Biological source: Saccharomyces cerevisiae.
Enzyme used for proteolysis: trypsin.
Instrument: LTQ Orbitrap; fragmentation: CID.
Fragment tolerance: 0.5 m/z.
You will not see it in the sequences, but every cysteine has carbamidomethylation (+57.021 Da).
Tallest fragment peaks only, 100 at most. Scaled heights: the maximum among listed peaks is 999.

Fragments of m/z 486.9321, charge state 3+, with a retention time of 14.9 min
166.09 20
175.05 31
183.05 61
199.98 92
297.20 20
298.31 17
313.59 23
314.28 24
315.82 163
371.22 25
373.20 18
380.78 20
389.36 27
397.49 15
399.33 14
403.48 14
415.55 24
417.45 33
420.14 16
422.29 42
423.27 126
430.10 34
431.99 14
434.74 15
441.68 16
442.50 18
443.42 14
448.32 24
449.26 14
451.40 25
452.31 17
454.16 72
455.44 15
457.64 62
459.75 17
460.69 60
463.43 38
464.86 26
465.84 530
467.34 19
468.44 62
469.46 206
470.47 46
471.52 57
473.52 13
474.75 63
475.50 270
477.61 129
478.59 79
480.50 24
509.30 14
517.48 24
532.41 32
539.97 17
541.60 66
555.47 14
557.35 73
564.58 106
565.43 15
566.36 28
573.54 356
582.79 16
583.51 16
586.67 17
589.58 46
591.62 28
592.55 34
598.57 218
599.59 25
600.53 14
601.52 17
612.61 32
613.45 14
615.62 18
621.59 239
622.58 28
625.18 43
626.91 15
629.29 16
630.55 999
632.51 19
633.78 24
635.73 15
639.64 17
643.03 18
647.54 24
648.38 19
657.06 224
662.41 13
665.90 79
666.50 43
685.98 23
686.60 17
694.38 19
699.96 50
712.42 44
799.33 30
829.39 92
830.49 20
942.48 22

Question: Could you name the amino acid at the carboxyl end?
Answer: Lysine, symbol K.

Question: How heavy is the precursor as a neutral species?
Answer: Result 1457.774 Da; calc: (m/z − 1.00728) × 3.

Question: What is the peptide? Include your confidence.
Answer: AQNPM(ox)RDLKIEK [almost certain, 98%]

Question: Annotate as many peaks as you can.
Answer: y3 = 389.36, y4 = 517.48, y5^2 = 315.82, y7^2 = 451.40, y9^2 = 573.54, b2 = 199.98, b3 = 314.28, b7 = 829.39, b8 = 942.48, b11^2 = 657.06, y3-H2O = 371.22, y9-H2O^2 = 564.58, y10-H2O^2 = 621.59, y5 or y10^2 = 630.55, b7 M+1 = 830.49

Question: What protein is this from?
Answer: Large ribosomal subunit protein uL5A (RPL11A, P0C0W9), residues 5 to 16; the same sequence is also encoded elsewhere (other genes: 1).

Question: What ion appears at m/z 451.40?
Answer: m/z 451.40 corresponds to y7^2, i.e. the last 7 residues (RDLKIEK), charge 2+.

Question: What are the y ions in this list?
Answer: y3, y4, y5, y7 and y9.